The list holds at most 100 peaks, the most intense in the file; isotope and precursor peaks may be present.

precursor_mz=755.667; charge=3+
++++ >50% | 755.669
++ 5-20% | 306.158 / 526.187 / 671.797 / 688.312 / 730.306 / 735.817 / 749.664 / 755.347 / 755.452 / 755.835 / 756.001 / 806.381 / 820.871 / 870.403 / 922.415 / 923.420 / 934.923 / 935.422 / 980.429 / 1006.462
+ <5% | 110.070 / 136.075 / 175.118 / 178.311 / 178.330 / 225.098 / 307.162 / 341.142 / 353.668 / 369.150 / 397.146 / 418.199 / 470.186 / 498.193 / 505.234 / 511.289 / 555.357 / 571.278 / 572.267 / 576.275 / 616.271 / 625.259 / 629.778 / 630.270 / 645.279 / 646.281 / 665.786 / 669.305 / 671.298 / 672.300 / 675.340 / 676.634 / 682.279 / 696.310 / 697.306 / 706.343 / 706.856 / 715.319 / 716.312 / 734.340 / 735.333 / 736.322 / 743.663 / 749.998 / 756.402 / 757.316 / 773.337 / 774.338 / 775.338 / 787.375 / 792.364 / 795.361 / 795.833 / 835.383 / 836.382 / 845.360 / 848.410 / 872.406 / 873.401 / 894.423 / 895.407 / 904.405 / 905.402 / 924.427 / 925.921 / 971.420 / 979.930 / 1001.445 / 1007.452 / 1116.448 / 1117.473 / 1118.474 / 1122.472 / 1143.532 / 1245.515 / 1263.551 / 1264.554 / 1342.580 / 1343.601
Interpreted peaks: immonium H at 110.07 | y1+ at 175.12 | a4+ at 369.15 | b4+ at 397.15 | y3+ at 418.20 | a5+ at 498.19 | y4+ at 505.23 | b5+ at 526.19 | y10++ at 572.27 | y5+ at 576.28 | b6+ at 625.26 | y11++ at 629.78 | b12++ at 630.27 | b13++ at 665.79 | y18+++ at 669.31 | y6+ at 675.34 | b7+ at 682.28 | y19+++ at 688.31 | b14++ at 730.31 | y13++ at 735.82 | y13++ M+1 at 736.32 | precursor-H2O+++ at 749.66 | precursor-H2O+++ M+1 at 750.00 | precursor+++ at 755.67 | precursor+++ M+1 at 756.00 | y14++ at 792.36 | b8+ at 795.36 | b15++ at 795.83 | y7+ at 806.38 | y15++ at 820.87 | b16++ at 845.36 | y16++ at 870.40 | y17-H2O++ at 925.92 | y17++ at 934.92 | y8+ at 935.42 | y9+ at 1006.46 | b10+ at 1007.45 | b11+ at 1122.47 | y10+ at 1143.53
Candidates, best first:
* SDGHEVGLPDDHAEMVASNER [near certain, 99%]
PTMs: none
Share of listed intensity explained: 63%
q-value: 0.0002
Precursor neutral mass: 2263.979 Da

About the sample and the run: Species listed for the study: Yarrowia lipolytica and Rhodotorula toruloides. Recorded for this sample: strain: IFO0880; material: cells; method: label-free data-dependent acquisition, Orbitrap Fusion Lumos. enzyme=trypsin. The fragments were produced by HCD.